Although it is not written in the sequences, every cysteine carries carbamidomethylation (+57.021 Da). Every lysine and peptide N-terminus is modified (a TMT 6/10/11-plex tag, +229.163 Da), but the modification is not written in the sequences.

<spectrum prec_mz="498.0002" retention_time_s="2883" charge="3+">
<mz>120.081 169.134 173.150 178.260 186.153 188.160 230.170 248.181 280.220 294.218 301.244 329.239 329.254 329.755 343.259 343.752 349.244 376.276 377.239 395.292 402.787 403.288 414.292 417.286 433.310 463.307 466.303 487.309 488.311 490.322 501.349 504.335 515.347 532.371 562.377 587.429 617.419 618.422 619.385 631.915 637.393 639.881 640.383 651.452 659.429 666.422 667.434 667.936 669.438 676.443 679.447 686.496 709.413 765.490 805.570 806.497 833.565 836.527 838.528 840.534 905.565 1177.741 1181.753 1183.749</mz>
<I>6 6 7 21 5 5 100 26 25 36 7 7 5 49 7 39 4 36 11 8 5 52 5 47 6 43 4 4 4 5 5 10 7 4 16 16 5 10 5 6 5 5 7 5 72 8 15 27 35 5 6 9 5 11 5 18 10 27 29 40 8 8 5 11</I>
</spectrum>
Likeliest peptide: KVFPVSK, confident, 99%
Modifications: only the fixed ones | Elemental formula: C63[13C]12H125N12[15N]3O15 | Share of listed intensity explained: 45% | Cleavages seen: 6 of 6 | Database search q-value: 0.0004
Peak annotations: F immonium (120.081) | cleaved tag (230.170) | b1^2 (294.218) | b2^2 (343.752) | y1 (376.276) | b3^2 (417.286) | y2 (463.307) | b5^2 (515.347) | y3 (562.377) | b1 (587.429) | y4 (659.429) | b2 (686.496) | a3 (805.570) | y5 (806.497) | b3 (833.565) | y6 (905.565)

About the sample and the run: This one is from Cricetulus griseus. Recorded for this sample: tmt channels: CHO-K1-IgG cells, CHL-YN-IgG cells, lung tissue (triplicates); fraction: 23. The proteins had been digested by trypsin. These are HCD spectra acquired on Orbitrap Fusion Lumos.